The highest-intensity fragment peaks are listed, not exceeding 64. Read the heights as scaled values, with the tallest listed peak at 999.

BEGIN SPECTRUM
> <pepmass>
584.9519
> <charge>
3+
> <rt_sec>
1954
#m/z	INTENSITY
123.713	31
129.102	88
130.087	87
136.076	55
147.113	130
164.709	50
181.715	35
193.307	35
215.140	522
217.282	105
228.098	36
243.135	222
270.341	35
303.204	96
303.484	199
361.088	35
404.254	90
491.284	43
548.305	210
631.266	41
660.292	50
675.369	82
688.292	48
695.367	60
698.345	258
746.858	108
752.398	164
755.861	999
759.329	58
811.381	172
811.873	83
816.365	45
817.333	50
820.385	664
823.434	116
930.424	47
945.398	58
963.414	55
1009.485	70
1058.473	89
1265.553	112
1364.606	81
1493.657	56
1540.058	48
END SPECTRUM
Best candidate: LEDTERGEAGFGSTGVK
Chance of being right: 99%
Modified residues: none | Calculated monoisotopic mass: 1751.8326 Da | Mass error: +0.7 ppm | Taxon: Drosophila melanogaster | Order not shown by the fragments: T4-R6, G7-E8, G15-V16
Assignments: 129.102 y1-H2O, 130.087 y1-NH3, 147.113 y1, 215.140 a2, 243.135 b2, 303.204 y3, 404.254 y4, 491.284 y5, 548.305 y6, 695.367 y7, 698.345 y14++, 746.858 y15-H2O++, 752.398 y8, 755.861 y15++, 811.381 y16-H2O++, 811.873 y16-NH3++, 820.385 y16++, 823.434 y9, 930.424 b8, 1009.485 y11, 1058.473 b10

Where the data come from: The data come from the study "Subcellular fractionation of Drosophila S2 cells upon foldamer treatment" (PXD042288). The sample derives from Drosophila melanogaster. The protease used was trypsin. Data were collected with HCD fragmentation on Q Exactive HF.